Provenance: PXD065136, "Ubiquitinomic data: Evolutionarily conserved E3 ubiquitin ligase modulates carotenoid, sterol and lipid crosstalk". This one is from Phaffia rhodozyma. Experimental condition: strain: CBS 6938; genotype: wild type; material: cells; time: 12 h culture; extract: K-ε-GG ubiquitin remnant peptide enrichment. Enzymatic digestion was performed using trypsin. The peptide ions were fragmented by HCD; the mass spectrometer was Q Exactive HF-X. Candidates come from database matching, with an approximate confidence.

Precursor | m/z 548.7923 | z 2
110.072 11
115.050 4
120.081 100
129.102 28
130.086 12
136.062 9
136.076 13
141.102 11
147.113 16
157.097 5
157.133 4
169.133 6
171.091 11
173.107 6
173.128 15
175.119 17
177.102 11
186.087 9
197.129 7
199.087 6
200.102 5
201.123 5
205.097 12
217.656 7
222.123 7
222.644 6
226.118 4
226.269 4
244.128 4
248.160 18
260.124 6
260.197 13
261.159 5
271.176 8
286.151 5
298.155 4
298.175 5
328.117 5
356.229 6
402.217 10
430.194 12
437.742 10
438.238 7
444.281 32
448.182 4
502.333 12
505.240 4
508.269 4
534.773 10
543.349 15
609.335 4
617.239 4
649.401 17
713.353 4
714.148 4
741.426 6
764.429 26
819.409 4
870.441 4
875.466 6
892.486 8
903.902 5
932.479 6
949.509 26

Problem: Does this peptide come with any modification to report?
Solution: Modified: yes (a diglycine remnant of ubiquitin on K6).

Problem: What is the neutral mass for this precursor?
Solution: It comes to 1095.570 Da, via (m/z − 1.00728) × 2.

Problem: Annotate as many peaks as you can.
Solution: y1 at 147.11, y2 at 260.20, y3 at 502.33, y4 at 649.40, y5 at 764.43, y6 at 892.49, y7 at 949.51, b2 at 205.10, b4 at 448.18, y1-H2O at 129.10, y1-NH3 at 130.09, y6-NH3 at 875.47, y6-H2O++ at 437.74, y6-NH3++ at 438.24, a2 at 177.10, int(GQ) at 186.09, int(K[+114.0429]L) at 356.23, int(DFK[+114.0429]) at 505.24, F immonium at 120.08

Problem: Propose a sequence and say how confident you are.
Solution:
  FGQDFK[+114.0429]LK | 99%

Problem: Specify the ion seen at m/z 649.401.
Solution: That peak, m/z 649.401, is y4: the last 4 residues (FKLK), charge 1+.

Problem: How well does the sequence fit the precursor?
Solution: m/z calculated: 548.7929. Resulting error: -1.1 ppm.

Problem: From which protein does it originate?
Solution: Protein interacting with poly(A)-binding protein (A0A0F7SFX8), residues 551 to 558.

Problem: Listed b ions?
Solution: b2 and b4.